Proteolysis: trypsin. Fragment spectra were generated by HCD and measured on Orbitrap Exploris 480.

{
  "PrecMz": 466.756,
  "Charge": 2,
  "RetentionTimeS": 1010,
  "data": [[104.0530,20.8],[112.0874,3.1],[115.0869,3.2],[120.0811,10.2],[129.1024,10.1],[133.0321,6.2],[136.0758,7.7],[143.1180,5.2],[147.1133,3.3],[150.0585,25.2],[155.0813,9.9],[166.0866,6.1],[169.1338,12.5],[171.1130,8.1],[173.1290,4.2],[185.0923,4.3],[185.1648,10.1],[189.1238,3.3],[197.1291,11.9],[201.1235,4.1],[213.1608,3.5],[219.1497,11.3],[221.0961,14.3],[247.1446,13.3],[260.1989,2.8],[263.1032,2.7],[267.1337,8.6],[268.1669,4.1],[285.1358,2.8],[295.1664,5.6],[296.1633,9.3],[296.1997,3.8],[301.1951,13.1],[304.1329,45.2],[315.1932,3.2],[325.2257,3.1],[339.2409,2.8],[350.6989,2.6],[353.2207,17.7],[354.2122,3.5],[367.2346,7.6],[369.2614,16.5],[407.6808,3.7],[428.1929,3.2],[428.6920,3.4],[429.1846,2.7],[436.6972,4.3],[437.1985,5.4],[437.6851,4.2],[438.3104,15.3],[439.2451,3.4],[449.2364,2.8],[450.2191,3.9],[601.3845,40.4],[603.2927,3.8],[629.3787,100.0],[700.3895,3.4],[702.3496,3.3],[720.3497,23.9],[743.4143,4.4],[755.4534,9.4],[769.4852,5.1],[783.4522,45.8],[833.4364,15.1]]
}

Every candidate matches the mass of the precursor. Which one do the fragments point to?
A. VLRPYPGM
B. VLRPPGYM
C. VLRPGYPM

A, VLRPYPGM. The b and y ions that match come to 9 for A, 6 for B and 6 for C.

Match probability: 95%
Fragment assignments: {"y1": 150.0585, "y3": 304.1329, "y6": 720.3497, "y7": 833.4364, "b2": 213.1608, "b3": 369.2614, "b5": 629.3787, "b5^2": 315.1932, "b7": 783.4522, "a2": 185.1648, "a5": 601.3845, "a7": 755.4534, "int. PG": 155.0813, "M immonium": 104.0530, "R-NH3 immonium": 112.0874, "Y immonium": 136.0758}